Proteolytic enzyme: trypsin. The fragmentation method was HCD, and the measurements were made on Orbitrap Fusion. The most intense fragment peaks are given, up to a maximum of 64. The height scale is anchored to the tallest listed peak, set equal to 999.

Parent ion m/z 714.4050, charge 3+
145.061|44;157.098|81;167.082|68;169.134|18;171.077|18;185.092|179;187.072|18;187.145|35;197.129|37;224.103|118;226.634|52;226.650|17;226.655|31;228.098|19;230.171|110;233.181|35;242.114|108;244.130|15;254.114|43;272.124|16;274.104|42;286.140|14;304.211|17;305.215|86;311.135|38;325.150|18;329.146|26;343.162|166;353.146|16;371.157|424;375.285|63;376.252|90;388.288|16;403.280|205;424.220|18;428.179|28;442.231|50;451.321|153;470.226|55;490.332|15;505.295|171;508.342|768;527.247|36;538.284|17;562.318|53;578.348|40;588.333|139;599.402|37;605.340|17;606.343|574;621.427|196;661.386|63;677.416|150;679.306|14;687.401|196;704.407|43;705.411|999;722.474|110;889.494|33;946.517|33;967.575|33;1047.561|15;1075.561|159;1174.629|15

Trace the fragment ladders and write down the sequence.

The precursor ion at m/z 714.4050 carries charge 3+, so its neutral mass is 2140.193 Da.

The y ladder begins at 19.018 (water plus a proton) and is read from the C-terminus:
y1 451.321: +432.303 = K(+304.21)
y2 508.342: +57.021 = G
y3 621.427: +113.085 = L/I
y4 722.474: +101.047 = T
y ion 967.575: +245.101 = a gap, perhaps M + N
Gap between the last y ion and the whole peptide (MH+): 1173.63 = an open gap

b series, N-terminal residue first, counted from a proton (1.007):
b1 376.252: +375.245 = A with the terminal +304.21
b2 505.295: +129.043 = E
b3 606.343: +101.048 = T
b4 705.411: +99.068 = V
b6 889.494: +184.083 = a gap, perhaps P + S
b7 946.517: +57.023 = G
b8 1075.561: +129.044 = E
b9 1174.629: +99.068 = V

What the steps support is [+304.2071]-AETV[gap 184.083]GEV[gap 245.101]TLGK[+304.2071]; they leave the rest open. L is written for L/I.

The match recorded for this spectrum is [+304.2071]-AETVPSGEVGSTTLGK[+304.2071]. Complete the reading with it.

Gap 184.083 -> PS (184.085)
Gap 245.101 -> GST (245.101)
The whole peptide comes to 2140.187 Da, against 2140.193 measured.

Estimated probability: 99%
Annotated peaks: 451.321 (y1 +K[+304.2071]); 508.342 (y2 +G); 621.427 (y3 +L); 722.474 (y4 +T); 967.575 (y7 +GST); 376.252 (b1 +[+304.2071]-A); 505.295 (b2 +E); 606.343 (b3 +T); 705.411 (b4 +V); 889.494 (b6 +PS); 946.517 (b7 +G); 1075.561 (b8 +E); 1174.629 (b9 +V); 490.332 (y2-H2O); 588.333 (b3-H2O); 687.401 (b4-H2O); 578.348 (a3); 677.416 (a4); 1047.561 (a8); 145.061 (internal SG); 157.098 (internal VG); 167.082 (internal PS-H2O); 169.134 (internal VP-CO); 185.092 (internal PS); 187.072 (internal GE); 197.129 (internal VP); 224.103 (internal PSG-H2O); 242.114 (internal PSG); 244.130 (internal VGS); 274.104 (internal SGE); 286.140 (internal GEV); 343.162 (internal GEVG); 371.157 (internal PSGE); 470.226 (internal PSGEV); 527.247 (internal PSGEVG); 305.215 (whole tag)